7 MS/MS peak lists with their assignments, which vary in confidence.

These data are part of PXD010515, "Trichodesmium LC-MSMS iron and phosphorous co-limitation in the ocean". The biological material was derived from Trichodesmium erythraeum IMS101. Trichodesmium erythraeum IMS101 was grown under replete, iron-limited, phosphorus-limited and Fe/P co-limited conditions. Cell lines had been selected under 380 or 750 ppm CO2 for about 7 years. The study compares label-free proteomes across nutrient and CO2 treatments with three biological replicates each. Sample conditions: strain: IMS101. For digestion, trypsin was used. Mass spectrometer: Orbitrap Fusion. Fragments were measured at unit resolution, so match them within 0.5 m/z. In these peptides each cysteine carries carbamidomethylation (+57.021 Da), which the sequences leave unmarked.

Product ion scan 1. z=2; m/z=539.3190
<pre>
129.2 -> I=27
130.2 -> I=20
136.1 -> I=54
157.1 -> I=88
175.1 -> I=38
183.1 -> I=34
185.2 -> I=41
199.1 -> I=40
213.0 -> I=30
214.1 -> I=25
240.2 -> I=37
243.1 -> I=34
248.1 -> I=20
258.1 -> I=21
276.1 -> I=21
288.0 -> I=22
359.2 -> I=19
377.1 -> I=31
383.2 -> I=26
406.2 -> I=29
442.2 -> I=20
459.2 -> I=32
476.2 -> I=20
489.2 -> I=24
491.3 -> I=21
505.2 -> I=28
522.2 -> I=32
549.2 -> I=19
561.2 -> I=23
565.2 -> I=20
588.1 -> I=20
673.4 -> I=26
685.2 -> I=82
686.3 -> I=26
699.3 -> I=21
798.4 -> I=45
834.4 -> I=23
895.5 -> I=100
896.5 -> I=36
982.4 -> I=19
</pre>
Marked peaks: y(5)+ 565.2, b(4)+ 442.2, y(1)-H2O+ 129.2, y(8)-NH3+ 834.4, a(2)+ 199.1
Candidates:
* LLQSAISFAK: 50%
* VIIFDTTLR: 15%
* something unlisted: 35%

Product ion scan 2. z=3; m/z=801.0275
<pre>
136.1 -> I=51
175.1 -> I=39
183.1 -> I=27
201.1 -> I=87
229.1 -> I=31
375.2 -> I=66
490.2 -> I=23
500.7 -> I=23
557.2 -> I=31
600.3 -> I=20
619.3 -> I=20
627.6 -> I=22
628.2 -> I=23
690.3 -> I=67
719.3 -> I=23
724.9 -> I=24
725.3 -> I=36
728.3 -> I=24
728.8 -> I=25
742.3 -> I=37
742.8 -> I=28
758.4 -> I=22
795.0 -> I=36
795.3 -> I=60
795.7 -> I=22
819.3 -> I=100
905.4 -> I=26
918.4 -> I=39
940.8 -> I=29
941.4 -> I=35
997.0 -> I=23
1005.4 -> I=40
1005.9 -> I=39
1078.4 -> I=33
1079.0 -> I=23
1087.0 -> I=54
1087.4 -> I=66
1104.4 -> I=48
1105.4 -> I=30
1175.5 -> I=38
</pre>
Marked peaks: nothing assigned
Candidates: unknown

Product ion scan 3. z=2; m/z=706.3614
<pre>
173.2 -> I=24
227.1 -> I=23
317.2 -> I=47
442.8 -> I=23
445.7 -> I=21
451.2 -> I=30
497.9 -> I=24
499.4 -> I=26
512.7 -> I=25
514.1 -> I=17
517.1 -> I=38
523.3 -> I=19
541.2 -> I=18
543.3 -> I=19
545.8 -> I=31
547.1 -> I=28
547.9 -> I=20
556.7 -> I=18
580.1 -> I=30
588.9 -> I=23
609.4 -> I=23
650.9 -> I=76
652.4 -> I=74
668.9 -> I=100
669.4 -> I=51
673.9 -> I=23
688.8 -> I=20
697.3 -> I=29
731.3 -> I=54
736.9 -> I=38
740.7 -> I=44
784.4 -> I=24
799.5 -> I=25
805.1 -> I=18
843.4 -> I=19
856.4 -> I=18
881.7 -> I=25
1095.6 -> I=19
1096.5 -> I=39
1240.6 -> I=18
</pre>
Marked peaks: nothing assigned
Candidates: no peptide assigned

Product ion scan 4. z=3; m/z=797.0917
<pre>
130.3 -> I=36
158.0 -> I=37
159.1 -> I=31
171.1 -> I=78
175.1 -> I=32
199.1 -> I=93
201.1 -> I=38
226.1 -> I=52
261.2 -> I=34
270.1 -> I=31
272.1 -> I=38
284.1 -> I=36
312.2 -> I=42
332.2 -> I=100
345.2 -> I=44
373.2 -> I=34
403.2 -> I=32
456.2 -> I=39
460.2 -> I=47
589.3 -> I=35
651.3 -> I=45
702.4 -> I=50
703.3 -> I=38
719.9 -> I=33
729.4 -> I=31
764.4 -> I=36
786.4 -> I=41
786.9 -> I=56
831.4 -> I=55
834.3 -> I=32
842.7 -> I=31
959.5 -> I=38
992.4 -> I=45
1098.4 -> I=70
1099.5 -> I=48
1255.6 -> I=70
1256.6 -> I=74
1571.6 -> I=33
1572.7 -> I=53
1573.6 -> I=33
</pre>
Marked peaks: nothing assigned
Candidates: unknown

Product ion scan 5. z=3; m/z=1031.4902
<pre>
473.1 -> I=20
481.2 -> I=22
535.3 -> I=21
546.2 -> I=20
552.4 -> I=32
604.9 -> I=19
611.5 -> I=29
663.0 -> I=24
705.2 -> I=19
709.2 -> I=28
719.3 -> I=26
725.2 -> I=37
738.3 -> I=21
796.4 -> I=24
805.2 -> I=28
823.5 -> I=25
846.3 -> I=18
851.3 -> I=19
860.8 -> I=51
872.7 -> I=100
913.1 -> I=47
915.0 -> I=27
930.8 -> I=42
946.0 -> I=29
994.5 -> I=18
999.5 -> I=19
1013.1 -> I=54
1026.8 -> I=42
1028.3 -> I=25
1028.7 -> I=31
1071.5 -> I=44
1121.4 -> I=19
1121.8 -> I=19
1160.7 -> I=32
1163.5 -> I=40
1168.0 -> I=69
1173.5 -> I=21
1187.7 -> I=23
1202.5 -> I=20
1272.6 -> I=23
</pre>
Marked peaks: nothing assigned
Candidates: no reliable match

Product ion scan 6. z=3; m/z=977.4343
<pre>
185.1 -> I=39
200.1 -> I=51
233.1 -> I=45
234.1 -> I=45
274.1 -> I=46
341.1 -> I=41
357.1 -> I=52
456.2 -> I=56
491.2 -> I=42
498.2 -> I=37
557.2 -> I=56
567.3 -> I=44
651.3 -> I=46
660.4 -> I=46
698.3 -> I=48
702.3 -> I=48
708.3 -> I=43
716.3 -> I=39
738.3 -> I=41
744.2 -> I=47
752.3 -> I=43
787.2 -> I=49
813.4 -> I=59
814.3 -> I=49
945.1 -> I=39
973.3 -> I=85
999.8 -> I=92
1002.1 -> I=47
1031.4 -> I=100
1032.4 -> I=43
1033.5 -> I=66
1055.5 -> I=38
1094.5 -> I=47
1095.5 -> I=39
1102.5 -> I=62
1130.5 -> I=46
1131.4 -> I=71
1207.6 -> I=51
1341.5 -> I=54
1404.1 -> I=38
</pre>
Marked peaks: nothing assigned
Candidates: no reliable match

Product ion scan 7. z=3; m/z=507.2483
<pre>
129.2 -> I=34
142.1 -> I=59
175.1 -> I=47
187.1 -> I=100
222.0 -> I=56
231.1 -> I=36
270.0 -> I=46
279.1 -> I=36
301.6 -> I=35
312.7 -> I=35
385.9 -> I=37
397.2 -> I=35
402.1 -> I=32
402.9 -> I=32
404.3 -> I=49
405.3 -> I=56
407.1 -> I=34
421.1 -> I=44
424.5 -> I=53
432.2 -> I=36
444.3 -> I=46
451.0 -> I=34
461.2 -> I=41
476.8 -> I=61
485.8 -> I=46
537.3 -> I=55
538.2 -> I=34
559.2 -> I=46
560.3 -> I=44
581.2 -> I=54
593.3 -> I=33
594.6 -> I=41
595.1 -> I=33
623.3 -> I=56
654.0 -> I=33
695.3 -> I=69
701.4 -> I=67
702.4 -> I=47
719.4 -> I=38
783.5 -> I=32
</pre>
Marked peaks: nothing assigned
Candidates: unknown